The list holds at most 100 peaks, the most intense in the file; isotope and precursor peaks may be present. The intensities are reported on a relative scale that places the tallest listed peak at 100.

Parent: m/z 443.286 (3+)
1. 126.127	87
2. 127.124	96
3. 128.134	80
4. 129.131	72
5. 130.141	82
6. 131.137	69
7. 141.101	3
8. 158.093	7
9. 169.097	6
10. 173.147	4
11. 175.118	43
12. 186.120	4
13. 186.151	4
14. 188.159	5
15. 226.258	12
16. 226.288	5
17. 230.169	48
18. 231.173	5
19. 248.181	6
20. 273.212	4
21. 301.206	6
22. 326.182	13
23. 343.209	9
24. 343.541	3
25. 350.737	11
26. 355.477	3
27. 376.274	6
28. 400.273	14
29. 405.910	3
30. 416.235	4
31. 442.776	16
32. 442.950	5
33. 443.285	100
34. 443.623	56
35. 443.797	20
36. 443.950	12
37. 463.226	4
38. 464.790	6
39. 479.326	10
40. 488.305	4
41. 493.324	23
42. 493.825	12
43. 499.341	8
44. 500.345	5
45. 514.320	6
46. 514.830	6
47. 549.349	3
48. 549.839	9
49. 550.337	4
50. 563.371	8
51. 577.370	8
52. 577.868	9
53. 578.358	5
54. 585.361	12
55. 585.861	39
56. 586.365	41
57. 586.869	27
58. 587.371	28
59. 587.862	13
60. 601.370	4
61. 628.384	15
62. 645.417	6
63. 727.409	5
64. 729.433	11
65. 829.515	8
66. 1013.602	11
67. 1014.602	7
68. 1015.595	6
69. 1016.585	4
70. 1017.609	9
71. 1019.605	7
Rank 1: [+229.1629]-AVVEK[+229.1629]PAR
Chance of being right: 99%
Elemental formula: C54[13C]8H108N14[15N]2O15; Calculated monoisotopic mass: 1326.8389 Da; Intensity explained: 69%; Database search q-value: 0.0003; Taxon: Homo sapiens; Observed mass: 1326.836 Da
Assignments:
m/z 443.285: parent^3
m/z 127.124: reporter
m/z 126.127: reporter
m/z 130.141: reporter
m/z 128.134: reporter
m/z 129.131: reporter
m/z 131.137: reporter
m/z 443.623: parent^3 13C
m/z 230.169: whole tag
m/z 175.118: y1
m/z 493.324: b5^2
m/z 628.384: b4
m/z 400.273: b2
m/z 326.182: y3-17
m/z 493.825: b5^2 13C
m/z 350.737: y4^2
m/z 343.209: y3
m/z 577.868: b7^2 13C
m/z 577.370: b7^2
m/z 829.515: y5
m/z 499.341: b3
m/z 158.093: y1-17
m/z 301.206: b1
m/z 514.320: y7^2
m/z 464.790: y6^2
m/z 231.173: whole tag 13C
m/z 500.345: b3 13C
m/z 273.212: a1

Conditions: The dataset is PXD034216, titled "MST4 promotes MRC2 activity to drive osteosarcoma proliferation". Sample species: Homo sapiens. The proteins had been digested by trypsin. Peptides were fragmented with HCD and the spectra were recorded on Orbitrap Fusion.